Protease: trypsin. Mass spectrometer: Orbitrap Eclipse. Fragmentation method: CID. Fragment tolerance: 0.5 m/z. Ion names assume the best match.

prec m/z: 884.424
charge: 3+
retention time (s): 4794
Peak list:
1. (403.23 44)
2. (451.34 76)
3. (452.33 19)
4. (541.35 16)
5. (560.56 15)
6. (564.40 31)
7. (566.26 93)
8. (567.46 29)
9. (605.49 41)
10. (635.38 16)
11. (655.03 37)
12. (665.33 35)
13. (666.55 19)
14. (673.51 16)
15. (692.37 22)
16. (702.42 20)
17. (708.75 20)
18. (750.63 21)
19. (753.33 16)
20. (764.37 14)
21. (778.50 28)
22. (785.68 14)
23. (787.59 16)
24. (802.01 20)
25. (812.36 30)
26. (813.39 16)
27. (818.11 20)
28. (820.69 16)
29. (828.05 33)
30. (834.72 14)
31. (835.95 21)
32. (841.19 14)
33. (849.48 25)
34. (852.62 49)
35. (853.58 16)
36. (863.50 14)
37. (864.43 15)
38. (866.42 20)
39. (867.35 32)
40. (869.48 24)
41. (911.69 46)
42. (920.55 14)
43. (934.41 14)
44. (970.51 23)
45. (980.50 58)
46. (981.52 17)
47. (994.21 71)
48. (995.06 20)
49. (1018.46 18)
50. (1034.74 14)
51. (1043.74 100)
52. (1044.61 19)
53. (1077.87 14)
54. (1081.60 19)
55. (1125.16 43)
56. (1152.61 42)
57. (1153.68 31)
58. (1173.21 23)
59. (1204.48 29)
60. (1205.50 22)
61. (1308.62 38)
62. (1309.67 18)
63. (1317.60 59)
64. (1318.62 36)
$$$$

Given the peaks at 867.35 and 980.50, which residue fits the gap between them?
Measured gap 113.15 versus residue mass 113.08: a match to leucine or isoleucine (L/I).

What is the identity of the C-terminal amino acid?
Arginine, written R.

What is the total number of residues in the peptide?
Peptide length = 22 residues.

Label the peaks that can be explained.
403.23 is y4, 566.26 is y5, 567.46 is y5 13C, 665.33 is y6, 750.63 is y14++, 753.33 is b4, 812.36 is y7, 813.39 is y7 13C, 849.48 is b5-H2O, 867.35 is b5, 869.48 is y8, 911.69 is b15-H2O++, 920.55 is b15++, 970.51 is y9, 980.50 is b6, 981.52 is b6 13C, 994.21 is b16++, 1043.74 is b17++, 1081.60 is b7, 1125.16 is b18++, 1152.61 is b8, 1173.21 is b20-H2O++, 1308.62 is b10, 1309.67 is b10 13C

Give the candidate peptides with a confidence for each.
[+304.2071]-DEGFNITAGVDEETGFVYGGNR
Assignment confidence: 99%
Lower-ranked matches: nothing close

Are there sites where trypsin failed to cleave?
Zero.

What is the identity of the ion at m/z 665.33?
The m/z 665.33 peak is y6, meaning the last 6 residues (VYGGNR), charge 1+.

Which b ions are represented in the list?
b4, b5, b6, b7, b8, b10, b15, b16, b17 and b18.